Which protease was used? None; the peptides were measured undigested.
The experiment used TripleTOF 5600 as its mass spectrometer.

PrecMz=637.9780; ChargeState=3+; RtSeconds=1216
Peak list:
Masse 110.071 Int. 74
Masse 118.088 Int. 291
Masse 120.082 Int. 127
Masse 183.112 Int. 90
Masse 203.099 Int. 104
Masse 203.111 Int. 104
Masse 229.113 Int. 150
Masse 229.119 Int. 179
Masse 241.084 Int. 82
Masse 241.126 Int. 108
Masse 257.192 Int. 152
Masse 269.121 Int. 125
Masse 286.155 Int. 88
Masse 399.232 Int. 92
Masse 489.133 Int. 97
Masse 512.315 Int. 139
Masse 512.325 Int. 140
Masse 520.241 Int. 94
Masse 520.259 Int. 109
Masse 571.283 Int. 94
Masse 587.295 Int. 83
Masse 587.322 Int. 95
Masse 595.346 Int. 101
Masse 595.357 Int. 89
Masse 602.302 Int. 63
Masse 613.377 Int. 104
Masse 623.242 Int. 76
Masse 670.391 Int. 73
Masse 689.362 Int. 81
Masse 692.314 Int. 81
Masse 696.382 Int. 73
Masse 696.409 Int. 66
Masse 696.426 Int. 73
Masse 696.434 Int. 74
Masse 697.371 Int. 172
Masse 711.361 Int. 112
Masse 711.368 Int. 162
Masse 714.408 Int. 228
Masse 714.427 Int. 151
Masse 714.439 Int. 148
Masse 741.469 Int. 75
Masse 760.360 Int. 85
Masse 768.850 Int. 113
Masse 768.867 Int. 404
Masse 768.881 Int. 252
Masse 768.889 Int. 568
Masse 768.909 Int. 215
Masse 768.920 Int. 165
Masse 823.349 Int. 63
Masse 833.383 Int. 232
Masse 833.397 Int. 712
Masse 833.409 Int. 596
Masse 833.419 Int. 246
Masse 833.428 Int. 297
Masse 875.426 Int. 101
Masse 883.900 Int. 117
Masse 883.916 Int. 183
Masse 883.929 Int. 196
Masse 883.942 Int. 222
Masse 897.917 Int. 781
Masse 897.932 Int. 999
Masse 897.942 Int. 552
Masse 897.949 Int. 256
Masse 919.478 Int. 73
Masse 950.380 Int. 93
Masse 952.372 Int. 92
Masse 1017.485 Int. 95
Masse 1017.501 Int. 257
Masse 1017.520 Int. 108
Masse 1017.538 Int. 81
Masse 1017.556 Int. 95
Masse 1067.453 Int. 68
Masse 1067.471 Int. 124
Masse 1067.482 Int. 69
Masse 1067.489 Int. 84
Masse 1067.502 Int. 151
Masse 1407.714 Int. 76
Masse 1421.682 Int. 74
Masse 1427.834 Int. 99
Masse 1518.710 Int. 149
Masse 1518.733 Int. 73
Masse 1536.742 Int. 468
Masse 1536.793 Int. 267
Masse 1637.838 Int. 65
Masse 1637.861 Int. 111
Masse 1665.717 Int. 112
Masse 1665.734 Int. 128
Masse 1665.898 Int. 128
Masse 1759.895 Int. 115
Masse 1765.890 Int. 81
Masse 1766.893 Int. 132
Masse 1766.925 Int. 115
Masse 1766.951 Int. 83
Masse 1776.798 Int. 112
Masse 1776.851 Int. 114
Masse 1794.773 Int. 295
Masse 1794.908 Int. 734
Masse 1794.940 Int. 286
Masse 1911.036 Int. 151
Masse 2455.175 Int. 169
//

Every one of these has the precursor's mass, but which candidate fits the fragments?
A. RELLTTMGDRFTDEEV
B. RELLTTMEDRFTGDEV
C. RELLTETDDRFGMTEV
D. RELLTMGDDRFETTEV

The answer is A. Matched b and y fragment ions: 17 for A, 12 for B, 9 for C and 9 for D.

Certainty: 99%
Peak labels: 118.088: y1+ | 1067.471: y9+ | 286.155: b2+ | 399.232: b3+ | 512.315: b4+ | 613.377: b5+ | 714.408: b6+ | 1017.501: b9+ | 587.295: b10++ | 1421.682: b12+ | 711.361: b12++ | 1536.742: b13+ | 768.881: b13++ | 1665.734: b14+ | 833.397: b14++ | 1794.773: b15+ | 897.917: b15++ | 229.119: y2-H2O+ | 692.314: y12-NH3++ | 269.121: b2-NH3+ | 595.357: b5-H2O+ | 696.409: b6-H2O+ | 697.371: b6-NH3+ | 1518.733: b13-H2O+ | 760.360: b13-NH3++ | 1776.798: b15-H2O+ | 120.082: imm F